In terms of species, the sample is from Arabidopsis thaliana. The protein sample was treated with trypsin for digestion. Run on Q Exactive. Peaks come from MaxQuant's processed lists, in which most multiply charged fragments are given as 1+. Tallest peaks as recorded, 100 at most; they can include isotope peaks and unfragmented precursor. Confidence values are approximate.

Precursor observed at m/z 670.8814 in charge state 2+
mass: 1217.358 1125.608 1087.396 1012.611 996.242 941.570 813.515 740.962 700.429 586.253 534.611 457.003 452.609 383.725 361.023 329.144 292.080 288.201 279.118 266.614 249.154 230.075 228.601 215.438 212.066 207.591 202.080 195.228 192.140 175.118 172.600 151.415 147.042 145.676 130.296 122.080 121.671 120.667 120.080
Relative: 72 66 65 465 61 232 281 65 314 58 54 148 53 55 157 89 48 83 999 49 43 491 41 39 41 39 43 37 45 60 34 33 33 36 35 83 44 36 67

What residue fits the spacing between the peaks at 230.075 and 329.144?
The gap is 99.069, which matches valine (V), residue mass 99.068.

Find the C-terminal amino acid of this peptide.
Arginine, i.e. R.

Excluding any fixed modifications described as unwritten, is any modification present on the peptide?
No reportable modification.

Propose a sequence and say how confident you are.
DNVAQLAVLELR (99%)

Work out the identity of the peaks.
175.12 (y1), 202.08 (a2), 212.07 (b2-H2O), 230.08 (b2), 288.20 (y2), 329.14 (b3), 700.43 (y6), 813.52 (y7), 941.57 (y8), 1012.61 (y9)

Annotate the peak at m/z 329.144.
mz=329.144; ion=b3; description=the first 3 residues (DNV), charge 1+